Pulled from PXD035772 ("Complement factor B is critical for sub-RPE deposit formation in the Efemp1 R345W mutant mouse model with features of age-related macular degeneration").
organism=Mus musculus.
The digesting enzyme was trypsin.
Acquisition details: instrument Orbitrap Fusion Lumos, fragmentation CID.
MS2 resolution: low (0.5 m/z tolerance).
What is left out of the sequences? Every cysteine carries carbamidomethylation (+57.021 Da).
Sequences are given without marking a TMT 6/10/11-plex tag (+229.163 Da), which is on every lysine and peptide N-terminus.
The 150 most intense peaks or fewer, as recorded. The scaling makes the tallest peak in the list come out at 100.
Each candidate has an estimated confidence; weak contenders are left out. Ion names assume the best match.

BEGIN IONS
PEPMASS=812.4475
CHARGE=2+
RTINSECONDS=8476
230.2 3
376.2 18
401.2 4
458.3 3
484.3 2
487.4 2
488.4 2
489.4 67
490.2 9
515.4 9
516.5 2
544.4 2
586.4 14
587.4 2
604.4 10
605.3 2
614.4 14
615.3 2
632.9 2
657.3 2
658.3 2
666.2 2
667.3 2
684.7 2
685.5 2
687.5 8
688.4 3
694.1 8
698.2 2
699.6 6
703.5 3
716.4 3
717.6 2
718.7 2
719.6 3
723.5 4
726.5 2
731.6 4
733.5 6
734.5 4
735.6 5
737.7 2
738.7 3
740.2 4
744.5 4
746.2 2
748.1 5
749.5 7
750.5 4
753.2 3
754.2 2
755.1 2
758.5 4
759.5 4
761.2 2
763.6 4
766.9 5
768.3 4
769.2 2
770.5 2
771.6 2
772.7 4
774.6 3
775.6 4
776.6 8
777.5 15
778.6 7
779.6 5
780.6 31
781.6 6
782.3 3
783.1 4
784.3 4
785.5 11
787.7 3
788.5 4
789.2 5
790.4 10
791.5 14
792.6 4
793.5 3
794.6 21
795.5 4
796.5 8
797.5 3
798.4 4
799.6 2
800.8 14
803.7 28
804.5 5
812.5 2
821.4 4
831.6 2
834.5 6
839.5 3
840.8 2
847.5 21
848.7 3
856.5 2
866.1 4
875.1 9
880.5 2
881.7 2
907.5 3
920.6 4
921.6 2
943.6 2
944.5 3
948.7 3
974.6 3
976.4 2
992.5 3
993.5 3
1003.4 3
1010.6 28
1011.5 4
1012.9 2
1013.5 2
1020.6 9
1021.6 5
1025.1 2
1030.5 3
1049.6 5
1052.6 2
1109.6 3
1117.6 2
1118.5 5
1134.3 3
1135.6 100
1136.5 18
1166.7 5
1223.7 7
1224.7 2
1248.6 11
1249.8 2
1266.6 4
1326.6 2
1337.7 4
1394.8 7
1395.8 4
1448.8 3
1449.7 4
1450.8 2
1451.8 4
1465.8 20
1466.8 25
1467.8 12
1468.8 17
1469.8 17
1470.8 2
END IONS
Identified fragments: y1 at 376.2; b2 at 401.2; b3 at 458.3; a4 at 487.4; y2 at 489.4; y2 13C at 490.2; b4 at 515.4; b4 13C at 516.5; y3-H2O or a5 at 586.4; y3 at 604.4; y3 13C at 605.3; b5 at 614.4; b5 13C at 615.3; b6 at 777.5; b6 13C at 778.6; y4 at 790.4; p-H2O^2 at 803.7; b7 at 834.5; y5 at 847.5; y5 13C at 848.7; y6-NH3 at 993.5; y6 at 1010.6; y6 13C at 1011.5; b8 at 1020.6; b8 13C at 1021.6; y7 at 1109.6; b9-H2O at 1117.6; b9-NH3 at 1118.5; b9 at 1135.6; b9 13C at 1136.5; y8 at 1166.7; y9 at 1223.7; y9 13C at 1224.7; b10 at 1248.6; b10 13C at 1249.8; y10 at 1337.7
Rank 1: GNGGVYGWDLK (confident)
Calculated mass: 1622.8822 Da | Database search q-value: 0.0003 | From protein: Dolichol-phosphate mannosyltransferase subunit 1 (Dpm1, O70152) | Protein positions: 150-160 | Measured neutral mass: 1622.880 Da